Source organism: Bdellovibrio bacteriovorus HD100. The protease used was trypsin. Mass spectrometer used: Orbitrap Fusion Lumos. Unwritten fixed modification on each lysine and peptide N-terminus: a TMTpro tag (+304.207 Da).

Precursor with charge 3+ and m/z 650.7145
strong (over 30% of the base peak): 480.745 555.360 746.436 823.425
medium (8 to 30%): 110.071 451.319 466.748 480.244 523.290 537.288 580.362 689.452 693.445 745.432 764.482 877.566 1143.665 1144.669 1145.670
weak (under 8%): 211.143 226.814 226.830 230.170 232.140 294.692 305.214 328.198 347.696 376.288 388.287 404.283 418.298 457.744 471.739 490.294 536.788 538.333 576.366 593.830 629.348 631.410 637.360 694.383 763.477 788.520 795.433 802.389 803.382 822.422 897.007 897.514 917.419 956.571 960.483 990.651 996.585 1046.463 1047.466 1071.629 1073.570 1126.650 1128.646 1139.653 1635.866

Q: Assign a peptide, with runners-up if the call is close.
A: GQFGEHLIALEK
ID confidence: 0.99

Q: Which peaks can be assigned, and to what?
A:
480.745 → b6++
823.425 → b5+
537.288 → b7++
764.482 → y4+
110.071 → imm. H
451.319 → y1+
877.566 → y5+
693.445 → y3+
580.362 → y2+
593.830 → b8++
694.383 → b4+
629.348 → b9++
795.433 → a5+
490.294 → b2+
960.483 → b6+
305.214 → tag ion
637.360 → b3+
990.651 → y6+
471.739 → b6-H2O++
1073.570 → b7+
Another precursor seems to contribute: VGGIDPLIGR (2+, m/z 650.90): y2+ 232.140, y5+ 555.360, b4+ 631.410, b5+ 746.436, y9+ 897.514, b7+ 956.571